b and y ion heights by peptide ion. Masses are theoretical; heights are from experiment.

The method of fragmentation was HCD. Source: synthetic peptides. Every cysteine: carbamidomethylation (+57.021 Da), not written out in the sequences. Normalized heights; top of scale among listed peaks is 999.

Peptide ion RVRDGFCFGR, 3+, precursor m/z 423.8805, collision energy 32
175.119 908 y1+
206.643 111 b3++
232.140 304 y2+
256.177 54 b2+
264.156 775 b4++
270.123 77 y4++
292.667 76 b5++
366.201 133 b6++
379.209 790 y3+
446.216 426 b7++
507.732 87 y8++
519.751 87 b8++
539.240 999 y4+
548.261 252 b9++
557.267 752 y9++
686.308 50 y5+
743.329 570 y6+
858.356 126 y7+

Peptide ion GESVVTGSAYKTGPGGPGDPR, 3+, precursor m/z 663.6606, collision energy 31
175.119 29 y1+
187.071 83 b2+
271.140 4 y5++
272.172 999 y2+
274.103 99 b3+
373.172 52 b4+
376.688 6 y8++
405.199 2 y9++
472.240 13 b5+
519.770 8 y11++
541.273 13 y5+
573.288 11 b6+
598.294 8 y6+
601.302 10 y12++
630.309 5 b7+
636.820 8 y13++
655.316 12 y7+
680.336 16 y14++
708.847 63 y15++
752.369 32 y8+
759.371 120 y16++
788.378 4 b9+
808.905 89 y17++
809.390 109 y9+
858.439 10 y18++
901.955 20 y19++
910.438 48 y10+
1038.533 12 y11+
1180.584 3 b12+
1201.596 6 y12+
1237.606 6 b13+

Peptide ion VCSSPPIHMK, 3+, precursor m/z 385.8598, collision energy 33
147.113 377 y1+
208.110 47 y3++
260.106 249 b2+
278.153 339 y2+
313.178 121 y5++
361.705 693 y6++
415.212 788 y3+
434.170 101 b4+
528.296 131 y4+
531.223 48 b5+
625.349 999 y5+
722.402 931 y6+
809.434 162 y7+
896.466 92 y8+

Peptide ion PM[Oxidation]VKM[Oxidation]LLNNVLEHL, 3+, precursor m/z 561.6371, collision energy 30
132.102 91 y1+
245.095 307 b2+
269.161 914 y2+
305.682 30 y5++
310.151 88 b5++
344.164 118 b3+
362.703 33 y6++
366.693 469 b6++
398.203 392 y3+
419.725 34 y7++
423.235 294 b7++
472.259 176 b4+
476.267 52 y8++
480.256 219 b8++
511.287 999 y4+
537.278 311 b9++
586.812 164 b10++
610.356 489 y5+
619.294 82 b5+
643.354 69 b11++
670.374 85 y11++
707.875 102 b12++
719.908 204 y12++
724.399 466 y6+
732.378 233 b6+
776.405 40 b13++
793.426 185 y13++
838.442 804 y7+
845.462 118 b7+
951.526 109 y8+
959.505 48 b8+
1064.610 33 y9+
1073.548 30 b9+